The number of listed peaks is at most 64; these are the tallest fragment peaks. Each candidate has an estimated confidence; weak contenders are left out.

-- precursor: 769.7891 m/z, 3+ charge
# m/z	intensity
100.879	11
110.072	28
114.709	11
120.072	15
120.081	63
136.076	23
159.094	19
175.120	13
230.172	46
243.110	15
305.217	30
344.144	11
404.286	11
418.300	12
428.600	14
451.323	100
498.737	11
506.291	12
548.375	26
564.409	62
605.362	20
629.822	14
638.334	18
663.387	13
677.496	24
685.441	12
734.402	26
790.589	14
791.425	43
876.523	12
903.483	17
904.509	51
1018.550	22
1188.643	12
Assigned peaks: 451.323 is y1; 564.409 is y2; 677.496 is y3; 506.291 is b2; 605.362 is b3; 734.402 is b4; 791.425 is b5; 904.509 is b6; 1018.550 is b7; 243.110 is internal NQ; 305.217 is tag ion
Leading candidate: (+304.21)-NSVEGLNQEIEIIIK(+304.21)
Conf.: 0.99
Monoisotopic mass: 2306.3343 Da; Backbone bonds with an ion: 9 of 14; Species: Mus musculus; Order not fixed by the main ion series: N1-S2, Q8-I12

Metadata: The sample material stems from Mus musculus. Sample conditions: material: medial prefrontal cortex. Protein cleavage by trypsin. Source instrument: Orbitrap Fusion Lumos.